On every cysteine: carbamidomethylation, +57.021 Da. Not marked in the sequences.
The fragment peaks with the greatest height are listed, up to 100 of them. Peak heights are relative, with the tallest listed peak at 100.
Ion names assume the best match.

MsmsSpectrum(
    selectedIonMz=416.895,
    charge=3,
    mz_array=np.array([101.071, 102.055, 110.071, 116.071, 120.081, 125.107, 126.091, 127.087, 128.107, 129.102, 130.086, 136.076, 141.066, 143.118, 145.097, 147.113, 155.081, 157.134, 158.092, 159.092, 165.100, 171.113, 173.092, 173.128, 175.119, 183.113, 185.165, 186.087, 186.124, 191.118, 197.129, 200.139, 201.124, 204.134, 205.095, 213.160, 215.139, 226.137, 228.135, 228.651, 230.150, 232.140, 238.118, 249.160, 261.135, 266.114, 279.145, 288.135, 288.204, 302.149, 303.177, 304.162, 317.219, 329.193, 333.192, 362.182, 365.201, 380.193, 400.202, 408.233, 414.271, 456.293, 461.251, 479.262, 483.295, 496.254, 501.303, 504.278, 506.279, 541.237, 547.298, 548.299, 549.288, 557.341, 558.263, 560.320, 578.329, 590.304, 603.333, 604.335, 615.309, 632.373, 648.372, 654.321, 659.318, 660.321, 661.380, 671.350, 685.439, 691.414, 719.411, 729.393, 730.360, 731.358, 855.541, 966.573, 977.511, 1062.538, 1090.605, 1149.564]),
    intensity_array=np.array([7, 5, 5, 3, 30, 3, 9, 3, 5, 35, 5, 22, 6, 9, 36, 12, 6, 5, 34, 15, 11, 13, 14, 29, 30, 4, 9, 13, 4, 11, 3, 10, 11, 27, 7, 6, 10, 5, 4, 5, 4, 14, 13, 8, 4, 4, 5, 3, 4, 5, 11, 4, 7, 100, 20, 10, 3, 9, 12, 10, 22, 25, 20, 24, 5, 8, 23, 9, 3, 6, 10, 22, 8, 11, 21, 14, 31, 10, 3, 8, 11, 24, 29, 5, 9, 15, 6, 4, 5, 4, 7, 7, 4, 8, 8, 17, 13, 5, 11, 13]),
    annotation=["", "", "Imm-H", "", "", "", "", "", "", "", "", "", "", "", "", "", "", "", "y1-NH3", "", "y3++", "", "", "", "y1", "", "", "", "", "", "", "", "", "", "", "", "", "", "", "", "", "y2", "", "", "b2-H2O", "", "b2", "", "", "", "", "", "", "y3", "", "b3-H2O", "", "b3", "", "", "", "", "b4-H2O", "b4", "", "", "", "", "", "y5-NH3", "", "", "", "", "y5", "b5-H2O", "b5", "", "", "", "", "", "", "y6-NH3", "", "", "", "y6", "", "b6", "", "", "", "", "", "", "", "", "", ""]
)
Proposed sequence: [+42.0106]-VHTVVLNDPGR
How sure: very likely
Elemental formula: C54H89N17O17; Theoretical neutral mass: 1247.6622 Da; Bond coverage: 8 of 10; Protein match: Photosystem II CP47 reaction center protein (psbB, Q3C1K3); Position in protein: 8-18; Stretches of unproven order: V1-H2, N7-D8

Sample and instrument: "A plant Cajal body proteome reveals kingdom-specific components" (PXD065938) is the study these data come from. The sample analysed here came from Nicotiana benthamiana. The sample: material: leaf nuclear fractions and isolated Cajal bodies; extract: fluorescence-activated sorted nuclei and particles, crosslink reversed; method: label-free, Orbitrap Exploris 480, top20 HCD; pooled peak list. Protease: trypsin. The peak lists were processed by MaxQuant, which moves fragments of known charge to their 1+ m/z.